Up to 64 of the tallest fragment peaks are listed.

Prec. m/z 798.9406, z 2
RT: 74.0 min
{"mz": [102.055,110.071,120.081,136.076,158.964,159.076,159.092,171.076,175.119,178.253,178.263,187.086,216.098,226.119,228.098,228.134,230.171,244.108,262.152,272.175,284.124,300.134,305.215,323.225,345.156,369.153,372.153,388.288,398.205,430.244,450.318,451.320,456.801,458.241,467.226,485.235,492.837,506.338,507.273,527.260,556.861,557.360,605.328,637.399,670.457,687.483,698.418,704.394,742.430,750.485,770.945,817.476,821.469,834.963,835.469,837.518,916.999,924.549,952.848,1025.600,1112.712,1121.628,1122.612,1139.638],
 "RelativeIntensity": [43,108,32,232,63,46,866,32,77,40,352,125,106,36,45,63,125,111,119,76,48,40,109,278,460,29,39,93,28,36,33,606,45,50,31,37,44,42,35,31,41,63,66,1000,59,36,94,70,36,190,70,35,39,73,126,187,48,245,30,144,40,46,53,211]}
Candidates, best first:
#1 TGWINTSSIWK[TMTpro] (0.99)
Elemental formula: C68[13C]7H114N16[15N]2O20 | Calculated monoisotopic mass: 1595.8632 Da | Error: +2.1 ppm | Matched intensity: 58% | Bonds covered: 9 of 10 | Protein match: Isoleucine--tRNA ligase, mitochondrial (Iars2, Q8BIJ6) | Protein positions: 861-871 | Organism: Mus musculus
Ions assigned: {"y2+": 637.399, "Imm-W": 159.092, "y1+": 451.320, "b3+": 345.156, "y5+": 924.549, "y7+": 1139.638, "y3+": 750.485, "y4+": 837.518, "y6+": 1025.600, "int GW": 244.108, "cleaved tag": 305.215, "int NT": 216.098, "int IN": 228.134, "y7-NH3+": 1122.612, "b4+": 458.241, "y7-H2O+": 1121.628, "b2+": 159.076, "a4+": 430.244}

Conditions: Sampled organism(s): Mus musculus. The sample: material: heart. Proteolytic enzyme: trypsin. Acquisition: HCD on Orbitrap Fusion Lumos.